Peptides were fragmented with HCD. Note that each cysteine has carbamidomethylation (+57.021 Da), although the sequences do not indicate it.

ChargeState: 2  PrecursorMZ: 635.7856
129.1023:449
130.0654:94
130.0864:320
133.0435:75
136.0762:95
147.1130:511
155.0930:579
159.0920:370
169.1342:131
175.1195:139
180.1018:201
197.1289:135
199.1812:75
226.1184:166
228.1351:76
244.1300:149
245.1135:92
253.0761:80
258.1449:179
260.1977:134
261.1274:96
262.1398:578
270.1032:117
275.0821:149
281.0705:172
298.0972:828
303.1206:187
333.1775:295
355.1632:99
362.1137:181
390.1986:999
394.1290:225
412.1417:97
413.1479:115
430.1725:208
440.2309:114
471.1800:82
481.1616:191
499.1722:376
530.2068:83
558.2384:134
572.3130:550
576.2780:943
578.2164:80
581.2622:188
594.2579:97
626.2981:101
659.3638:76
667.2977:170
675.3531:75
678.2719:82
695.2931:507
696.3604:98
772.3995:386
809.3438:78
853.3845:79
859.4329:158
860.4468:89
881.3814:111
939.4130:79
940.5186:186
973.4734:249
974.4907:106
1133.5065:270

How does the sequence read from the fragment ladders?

The neutral mass is 1269.557 Da for the 2+ precursor at m/z 635.7856.

y series read C-terminus first; origin at water plus a proton (19.018):
y1 147.1130: +128.0952 = K
y2 262.1398: +115.0268 = D
y3 333.1775: +71.0377 = A
y4 390.1986: +57.0211 = G
y5 576.2780: +186.0794 = W
y6 675.3531: +99.0751 = V
y7 772.3995: +97.0464 = P
y8 859.4329: +87.0334 = S
y9 973.4734: +114.0405 = N
y10 1133.5065: +160.0331 = C(+57.02)
Step from the final y ion to the whole peptide (MH+): 137.06 = H

With a proton (1.007) as the starting point, the b ladder from the N-terminus reads:
b2 298.0972: +297.0899 = a gap, perhaps C(+57.02) + H
b3 412.1417: +114.0445 = N
b4 499.1722: +87.0305 = S
b6 695.2931: +196.1209 = a gap, perhaps P + V
b7 881.3814: +186.0883 = W

The peptide that matches is HCNSPVWGADK, with a calculated mass of 1269.556 Da.

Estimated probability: 99%
Ions assigned: y1-H2O 129.1023; y1-NH3 130.0864; imm. C(cam) 133.0435; y1 147.1130; imm. W 159.0920; internal PV-CO 169.1342; internal PV 197.1289; y2-H2O 244.1300; y2-NH3 245.1135; y2 262.1398; a2 270.1032; internal CN 275.0821; b2 298.0972; y3 333.1775; internal CNS 362.1137; y4 390.1986; b3-H2O 394.1290; b3 412.1417; internal WGAD 430.1725; internal PVWG 440.2309; a4 471.1800; b4-H2O 481.1616; b4 499.1722; y5 576.2780; b5-H2O 578.2164; internal PVWGAD 626.2981; a6 667.2977; y6 675.3531; b6-NH3 678.2719; b6 695.2931; y7 772.3995; a7 853.3845; y8 859.4329; b7 881.3814; y9 973.4734; y10 1133.5065